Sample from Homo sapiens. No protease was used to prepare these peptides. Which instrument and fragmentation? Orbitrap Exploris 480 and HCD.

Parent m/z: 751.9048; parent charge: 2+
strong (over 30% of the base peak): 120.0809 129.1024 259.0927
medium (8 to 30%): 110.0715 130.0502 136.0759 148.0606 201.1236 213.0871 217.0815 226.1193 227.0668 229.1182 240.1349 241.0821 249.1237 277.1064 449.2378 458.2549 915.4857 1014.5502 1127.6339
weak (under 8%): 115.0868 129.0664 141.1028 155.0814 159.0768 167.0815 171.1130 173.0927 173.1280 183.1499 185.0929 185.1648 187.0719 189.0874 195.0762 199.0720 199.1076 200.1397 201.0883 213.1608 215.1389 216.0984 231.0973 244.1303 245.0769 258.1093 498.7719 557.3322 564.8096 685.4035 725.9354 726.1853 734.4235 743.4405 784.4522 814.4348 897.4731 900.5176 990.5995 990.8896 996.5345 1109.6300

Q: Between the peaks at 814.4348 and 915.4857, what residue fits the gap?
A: The gap is 101.0509, which matches threonine (T), residue mass 101.0477.

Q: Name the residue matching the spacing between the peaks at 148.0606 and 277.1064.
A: A residue mass of 129.0426, that of glutamate (E), matches the observed gap of 129.0458.

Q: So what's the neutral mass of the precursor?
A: Subtract 1.00728 from the m/z and multiply the result by 2: 1501.795 Da.

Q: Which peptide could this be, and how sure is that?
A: TEKVVQETVLVEE
ID confidence: confident, 99%

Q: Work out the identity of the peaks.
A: {"130.05": "y1-H2O", "148.06": "y1", "213.09": "b2-H2O", "231.10": "b2", "259.09": "y2-H2O", "277.11": "y2", "449.24": "b8-H2O 2+", "498.77": "b9-H2O 2+", "557.33": "b5", "814.43": "b7", "897.47": "b8-H2O", "915.49": "b8", "996.53": "b9-H2O", "1014.55": "b9", "1109.63": "b10-H2O", "1127.63": "b10"}

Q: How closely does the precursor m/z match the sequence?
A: The m/z should be 751.9011 in theory, so the error is +5.0 ppm.

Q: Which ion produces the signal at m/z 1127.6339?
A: The ion at m/z 1127.6339 is b10, corresponding to the first 10 residues (TEKVVQETVL), charge 1+.